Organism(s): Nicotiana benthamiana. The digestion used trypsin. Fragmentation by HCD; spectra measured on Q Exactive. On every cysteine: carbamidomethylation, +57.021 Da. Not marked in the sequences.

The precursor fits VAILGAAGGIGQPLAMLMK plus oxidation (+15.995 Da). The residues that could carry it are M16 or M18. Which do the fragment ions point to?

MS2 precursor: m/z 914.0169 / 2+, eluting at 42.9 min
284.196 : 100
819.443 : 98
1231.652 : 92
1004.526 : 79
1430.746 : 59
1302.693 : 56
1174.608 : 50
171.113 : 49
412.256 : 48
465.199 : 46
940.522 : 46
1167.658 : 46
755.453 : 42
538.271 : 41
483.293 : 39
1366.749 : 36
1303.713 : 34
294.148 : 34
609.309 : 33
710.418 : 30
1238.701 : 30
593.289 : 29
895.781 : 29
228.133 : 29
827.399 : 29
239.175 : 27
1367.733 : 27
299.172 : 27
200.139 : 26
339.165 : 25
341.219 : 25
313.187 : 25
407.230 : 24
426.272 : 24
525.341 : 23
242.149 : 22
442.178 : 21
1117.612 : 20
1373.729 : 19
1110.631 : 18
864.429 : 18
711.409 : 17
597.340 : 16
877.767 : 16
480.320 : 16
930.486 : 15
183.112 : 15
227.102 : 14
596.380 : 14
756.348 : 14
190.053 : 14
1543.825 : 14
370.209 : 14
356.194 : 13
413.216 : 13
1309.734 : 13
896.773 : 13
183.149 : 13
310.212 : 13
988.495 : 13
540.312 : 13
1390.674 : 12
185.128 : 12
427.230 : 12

The fragment evidence, y2 at 294.148 and y3 at 407.230, agrees with M18 but not with M16. Site = M18; peptide = VAILGAAGGIGQPLAMLM[+15.9949]K.

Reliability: secure, 99%
Ions assigned:
171.113,b2
185.128,int. AI
228.133,int. GGI
242.149,int. LGA
284.196,b3
294.148,y2
299.172,int. IGQ
313.187,int. LGAA
356.194,int. GIGQ
407.230,y3
525.341,b6
538.271,y4
596.380,b7
609.309,y5
710.418,b9
755.453,y7-CH4SO
819.443,y7
930.486,y8-NH3
940.522,y9-CH4SO
1004.526,y9
1110.631,y11-CH4SO
1117.612,y10
1167.658,y12-CH4SO
1231.652,y12
1302.693,y13
1309.734,y14-CH4SO
1366.749,y15-CH4SO
1373.729,y14
1430.746,y15
1543.825,y16